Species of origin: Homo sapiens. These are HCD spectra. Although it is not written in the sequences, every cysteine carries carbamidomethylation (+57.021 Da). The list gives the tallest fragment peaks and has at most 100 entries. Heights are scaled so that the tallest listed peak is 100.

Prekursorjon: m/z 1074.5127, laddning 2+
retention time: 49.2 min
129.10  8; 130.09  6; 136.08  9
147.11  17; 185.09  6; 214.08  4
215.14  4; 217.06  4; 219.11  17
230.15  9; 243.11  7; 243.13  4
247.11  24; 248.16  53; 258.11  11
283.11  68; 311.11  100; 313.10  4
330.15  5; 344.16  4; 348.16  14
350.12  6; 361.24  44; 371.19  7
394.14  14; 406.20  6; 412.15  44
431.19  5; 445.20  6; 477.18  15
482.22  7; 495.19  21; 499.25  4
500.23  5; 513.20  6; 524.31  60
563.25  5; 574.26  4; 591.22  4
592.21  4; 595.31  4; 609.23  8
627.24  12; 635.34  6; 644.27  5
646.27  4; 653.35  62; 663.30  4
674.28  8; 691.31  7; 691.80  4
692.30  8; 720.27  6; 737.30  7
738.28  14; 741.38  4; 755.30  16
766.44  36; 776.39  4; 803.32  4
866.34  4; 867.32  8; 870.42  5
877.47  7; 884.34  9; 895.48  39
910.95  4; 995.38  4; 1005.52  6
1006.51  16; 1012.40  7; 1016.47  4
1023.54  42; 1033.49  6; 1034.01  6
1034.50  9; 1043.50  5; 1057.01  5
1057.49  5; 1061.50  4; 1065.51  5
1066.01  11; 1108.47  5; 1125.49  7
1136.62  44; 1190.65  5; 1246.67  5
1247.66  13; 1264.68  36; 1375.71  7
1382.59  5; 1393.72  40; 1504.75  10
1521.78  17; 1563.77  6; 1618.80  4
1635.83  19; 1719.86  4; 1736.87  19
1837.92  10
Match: M(ox)YTTNQEQLQEIEYLTK
Probability: 99%
PTMs: oxidation on M1; Precursor mass error: +0.7 ppm; Explained intensity: 85%; Cleavages seen: 15 of 16; Protein: Cerebellar degeneration-related protein 2 (CDR2, Q01850); Precursor neutral mass: 2147.011 Da; Residues the ladder does not order: M1-Y2
Fragment annotation: 147.11 is y1, 248.16 is y2, 361.24 is y3, 524.31 is y4, 653.35 is y5, 766.44 is y6, 895.48 is y7, 1023.54 is y8, 1136.62 is y9, 1264.68 is y10, 1393.72 is y11, 1521.78 is y12, 1635.83 is y13, 1736.87 is y14, 1837.92 is y15, 311.11 is b2, 412.15 is b3, 513.20 is b4, 627.24 is b5, 755.30 is b6, 884.34 is b7, 1012.40 is b8, 1125.49 is b9, 1382.59 is b11, 129.10 is y1-H2O, 130.09 is y1-NH3, 230.15 is y2-H2O, 635.34 is y5-H2O, 877.47 is y7-H2O, 1005.52 is y8-H2O, 1006.51 is y8-NH3, 1246.67 is y10-H2O, 1247.66 is y10-NH3, 1375.71 is y11-H2O, 1504.75 is y12-NH3, 1618.80 is y13-NH3, 1719.86 is y14-NH3, 910.95 is y15-NH3^2+, 247.11 is b2-CH4SO, 348.16 is b3-CH4SO, 394.14 is b3-H2O, 495.19 is b4-H2O, 563.25 is b5-CH4SO, 609.23 is b5-H2O, 691.31 is b6-CH4SO, 737.30 is b6-H2O, 738.28 is b6-NH3, 866.34 is b7-H2O, 867.32 is b7-NH3, 995.38 is b8-NH3, 1108.47 is b9-NH3, 283.11 is a2, 1065.51 is prec-H2O^2+, 1066.01 is prec-NH3^2+, 215.14 is LT internal, 243.11 is NQ internal, 243.13 is EI internal, 258.11 is QE internal, 344.16 is TNQ internal, 371.19 is EQL internal, 406.20 is IEY internal, 445.20 is TTNQ internal, 499.25 is QEQL internal, 136.08 is imm(Y)